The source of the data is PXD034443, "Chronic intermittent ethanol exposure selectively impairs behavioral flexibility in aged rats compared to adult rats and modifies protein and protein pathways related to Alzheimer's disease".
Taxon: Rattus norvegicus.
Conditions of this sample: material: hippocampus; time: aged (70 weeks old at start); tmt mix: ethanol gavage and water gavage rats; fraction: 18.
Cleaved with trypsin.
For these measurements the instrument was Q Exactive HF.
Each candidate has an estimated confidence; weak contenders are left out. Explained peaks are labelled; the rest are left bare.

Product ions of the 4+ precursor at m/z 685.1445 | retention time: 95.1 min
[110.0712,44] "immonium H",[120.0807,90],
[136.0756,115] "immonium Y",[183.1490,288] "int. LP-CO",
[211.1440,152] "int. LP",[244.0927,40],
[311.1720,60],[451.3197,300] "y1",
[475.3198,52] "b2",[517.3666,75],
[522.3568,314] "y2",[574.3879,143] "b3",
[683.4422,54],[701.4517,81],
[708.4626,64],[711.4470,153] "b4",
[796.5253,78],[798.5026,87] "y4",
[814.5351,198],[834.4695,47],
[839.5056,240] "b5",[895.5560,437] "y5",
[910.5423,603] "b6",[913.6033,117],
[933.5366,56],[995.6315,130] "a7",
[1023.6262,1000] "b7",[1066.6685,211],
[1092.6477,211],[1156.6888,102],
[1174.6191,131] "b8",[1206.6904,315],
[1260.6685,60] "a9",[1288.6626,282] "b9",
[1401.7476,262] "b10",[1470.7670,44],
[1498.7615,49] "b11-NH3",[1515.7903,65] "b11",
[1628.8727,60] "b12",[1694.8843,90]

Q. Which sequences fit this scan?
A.
#1 (tmtpro)-GLVHQAIC(triox)NLNITLPIYAK(tmtpro) [0.90]

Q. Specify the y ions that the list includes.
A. y1, y2, y4 and y5.